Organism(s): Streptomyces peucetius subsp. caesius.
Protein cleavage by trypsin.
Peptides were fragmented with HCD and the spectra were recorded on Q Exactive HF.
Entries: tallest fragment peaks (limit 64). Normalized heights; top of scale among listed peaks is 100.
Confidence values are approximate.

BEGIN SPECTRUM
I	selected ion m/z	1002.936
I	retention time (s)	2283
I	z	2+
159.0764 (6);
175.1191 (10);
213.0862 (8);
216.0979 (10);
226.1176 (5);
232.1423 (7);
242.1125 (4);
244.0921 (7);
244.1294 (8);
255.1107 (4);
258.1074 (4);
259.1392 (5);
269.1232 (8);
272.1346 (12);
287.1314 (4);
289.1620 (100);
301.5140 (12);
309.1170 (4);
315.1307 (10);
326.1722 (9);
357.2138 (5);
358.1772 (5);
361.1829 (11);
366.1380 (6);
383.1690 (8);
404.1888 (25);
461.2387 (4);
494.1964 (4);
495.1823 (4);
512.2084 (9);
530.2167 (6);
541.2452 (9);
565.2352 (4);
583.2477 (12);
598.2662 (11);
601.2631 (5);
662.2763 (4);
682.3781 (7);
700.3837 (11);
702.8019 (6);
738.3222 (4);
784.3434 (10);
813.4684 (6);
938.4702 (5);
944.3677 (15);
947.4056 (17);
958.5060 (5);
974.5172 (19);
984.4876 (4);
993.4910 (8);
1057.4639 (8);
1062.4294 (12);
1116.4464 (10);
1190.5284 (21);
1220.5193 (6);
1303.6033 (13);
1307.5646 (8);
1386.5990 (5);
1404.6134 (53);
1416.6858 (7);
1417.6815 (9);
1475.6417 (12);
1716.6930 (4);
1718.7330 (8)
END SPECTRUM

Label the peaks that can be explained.
289.1620 y2; 1404.6134 y11; 404.1888 y3; 944.3677 y7; 272.1346 y2-NH3; 1475.6417 y12; 583.2477 b8-H2O; 598.2662 y5; 216.0979 b3; 315.1307 internal AGGE; 175.1191 y1; 784.3434 y6; 512.2084 b7-H2O; 541.2452 y4; 1057.4639 y8; 1307.5646 y10; 1718.7330 y15; 269.1232 b4-H2O; 383.1690 b6-H2O; 244.0921 internal GGE; 1220.5193 y9; 702.8019 y11^2; 530.2167 b7; 159.0764 b2; 601.2631 b8; 1386.5990 y11-H2O; 259.1392 a4; 738.3222 y12^2; 461.2387 internal PSYI; 1716.6930 b17; 258.1074 internal GEA; 287.1314 b4

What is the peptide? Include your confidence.
SAGAGGEAPSYIC(+57.02)WGHN(+0.98)NR
Probability correct: 0.99
Other possibilities: nothing close

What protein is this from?
Glutamine synthetase family protein (OGH68_09860, A0ABY6I7N5), residues 304 to 322.

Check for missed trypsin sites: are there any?
Missed sites: 0.

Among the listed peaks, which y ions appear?
y1, y2, y3, y4, y5, y6, y7, y8, y9, y10, y11, y12 and y15.

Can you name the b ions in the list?
b2, b3, b4, b7, b8 and b17.